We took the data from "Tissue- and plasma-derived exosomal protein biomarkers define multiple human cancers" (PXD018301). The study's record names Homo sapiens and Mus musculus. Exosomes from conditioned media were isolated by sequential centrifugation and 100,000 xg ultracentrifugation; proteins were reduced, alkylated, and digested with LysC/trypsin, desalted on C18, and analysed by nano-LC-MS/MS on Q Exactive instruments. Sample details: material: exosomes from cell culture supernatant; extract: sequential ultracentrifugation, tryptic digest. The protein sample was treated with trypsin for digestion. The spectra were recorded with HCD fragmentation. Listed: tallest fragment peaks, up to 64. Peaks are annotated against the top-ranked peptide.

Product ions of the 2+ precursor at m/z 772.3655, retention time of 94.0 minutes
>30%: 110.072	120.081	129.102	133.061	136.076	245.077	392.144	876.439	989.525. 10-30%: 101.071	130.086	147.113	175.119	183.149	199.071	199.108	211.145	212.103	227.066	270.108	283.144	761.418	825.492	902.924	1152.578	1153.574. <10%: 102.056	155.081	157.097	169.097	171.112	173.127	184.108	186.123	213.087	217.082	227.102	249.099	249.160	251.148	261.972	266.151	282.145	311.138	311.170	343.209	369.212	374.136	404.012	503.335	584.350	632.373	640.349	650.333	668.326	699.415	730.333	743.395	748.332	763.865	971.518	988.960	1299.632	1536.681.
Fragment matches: a1 (102.056); imm(F) (120.081); y1-H2O (129.102); y1-NH3 (130.086); imm(Y) (136.076); y1 (147.113); a2 (217.082); b2-H2O (227.066); b2 (245.077); internal-FY-CO (283.144); internal-FY (311.138); b3-H2O (374.136); b3 (392.144); y4 (503.335); y5 (632.373); y10++ (650.333); y6-H2O (743.395); y6 (761.418); prec-NH3++ (763.865); y7 (876.439); y8-H2O (971.518); y8 (989.525); y9 (1152.578); y9 iso1 (1153.574)
Peptide matches:
#1 EDFYLDEERTVK [almost certain, 99%]
Mods: none | Formula: C68H102N16O25 | Monoisotopic mass: 1542.7202 Da | Error: -2.4 ppm | Matched intensity: 59% | Cleavages seen: 8 of 11 | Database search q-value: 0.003 | Source protein: Pigment epithelium-derived factor (SERPINF1, Q95121) | Location: 227-238